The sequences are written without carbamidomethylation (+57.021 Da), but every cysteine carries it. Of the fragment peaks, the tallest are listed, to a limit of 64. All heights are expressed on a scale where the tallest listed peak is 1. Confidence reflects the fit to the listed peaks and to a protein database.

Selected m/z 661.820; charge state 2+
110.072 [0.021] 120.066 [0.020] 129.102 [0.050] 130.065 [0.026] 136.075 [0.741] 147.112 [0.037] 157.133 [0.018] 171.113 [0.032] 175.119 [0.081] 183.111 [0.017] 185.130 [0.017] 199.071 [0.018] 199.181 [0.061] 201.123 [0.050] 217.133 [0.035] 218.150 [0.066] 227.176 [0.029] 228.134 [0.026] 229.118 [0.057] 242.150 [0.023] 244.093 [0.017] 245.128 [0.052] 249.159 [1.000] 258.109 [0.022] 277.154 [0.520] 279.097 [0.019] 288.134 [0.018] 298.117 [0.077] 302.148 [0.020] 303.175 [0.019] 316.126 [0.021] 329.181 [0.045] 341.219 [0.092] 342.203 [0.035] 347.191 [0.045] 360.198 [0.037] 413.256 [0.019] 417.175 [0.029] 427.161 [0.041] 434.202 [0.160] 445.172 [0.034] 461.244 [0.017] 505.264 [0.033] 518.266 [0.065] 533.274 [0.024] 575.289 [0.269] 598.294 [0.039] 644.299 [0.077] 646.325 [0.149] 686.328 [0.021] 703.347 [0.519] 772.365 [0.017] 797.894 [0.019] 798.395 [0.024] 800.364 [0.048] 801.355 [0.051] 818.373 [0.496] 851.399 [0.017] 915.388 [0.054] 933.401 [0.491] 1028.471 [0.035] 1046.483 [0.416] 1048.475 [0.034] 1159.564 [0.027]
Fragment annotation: y1 175.119, y2 303.175, y3 360.198, y4 461.244, y5 518.266, y6 575.289, y7 646.325, y8 703.347, y9 818.373, y10 933.401, y11 1046.483, y12 1159.564, b2 277.154, b4 505.264, y9-18 800.364, y10-18 915.388, y11-18 1028.471, a2 249.159, int(LL-28) 199.181, int(LD-28) 201.123, int(LL) 227.176, int(LD) 229.118, int(N[Deamidated]GA) 244.093, int(LLD) 342.203, immonium Y 136.075
Interpretation: YLLDN[Deamidated]GAGGTGQR
How sure: 99%
PTMs: deamidation on N5
Molecular formula: C55H87N17O21
Bond coverage: 12 of 12
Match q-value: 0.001
Observed mass: 1321.625 Da
Residues whose order the peaks leave open: none

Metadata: The sample was digested using trypsin. Acquisition details: instrument Q Exactive, fragmentation HCD.